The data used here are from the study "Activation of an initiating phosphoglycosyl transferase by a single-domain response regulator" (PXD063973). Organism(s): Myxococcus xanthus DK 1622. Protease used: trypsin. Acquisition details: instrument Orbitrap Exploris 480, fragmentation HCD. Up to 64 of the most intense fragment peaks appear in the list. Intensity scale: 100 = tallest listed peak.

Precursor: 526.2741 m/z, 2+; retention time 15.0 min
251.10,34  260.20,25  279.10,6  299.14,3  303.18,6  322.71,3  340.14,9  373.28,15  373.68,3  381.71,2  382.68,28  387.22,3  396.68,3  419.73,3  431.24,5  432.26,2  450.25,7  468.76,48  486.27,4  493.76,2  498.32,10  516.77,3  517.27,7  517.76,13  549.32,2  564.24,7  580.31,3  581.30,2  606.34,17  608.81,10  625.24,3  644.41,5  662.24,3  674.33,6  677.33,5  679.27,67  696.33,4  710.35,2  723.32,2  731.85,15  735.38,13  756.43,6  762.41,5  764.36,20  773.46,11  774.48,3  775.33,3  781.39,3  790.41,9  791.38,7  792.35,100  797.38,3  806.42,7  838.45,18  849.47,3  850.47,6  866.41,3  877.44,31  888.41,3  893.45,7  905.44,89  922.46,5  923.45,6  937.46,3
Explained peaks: 260.20 [y2 +IK]; 373.28 [y3 +I]; 644.41 [y5 +RD]; 322.71 [y5^2]; 773.46 [y6 +E]; 468.76 [y7^2 +Y]; 279.10 [b2 +DY]; 564.24 [b4 +ER]; 679.27 [b5 +D]; 340.14 [b5^2]; 792.35 [b6 +I]; 396.68 [b6^2]; 905.44 [b7 +I]; 756.43 [y6-NH3]; 662.24 [b5-NH3]; 775.33 [b6-NH3]; 888.41 [b7-NH3]; 251.10 [a2]; 764.36 [a6]; 877.44 [a7]; 517.27 [precursor-H2O^2]; 517.76 [precursor-NH3^2]
Sequence: DYERDIIK [very high, 99%]
Mods: none
Backbone bonds with an ion: 7 of 7
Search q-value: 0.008
From protein: FHA domain/TonB domain protein (MXAN_4867, Q1D2U8)
Taxon: Myxococcus xanthus
Order not fixed by the main ion series: none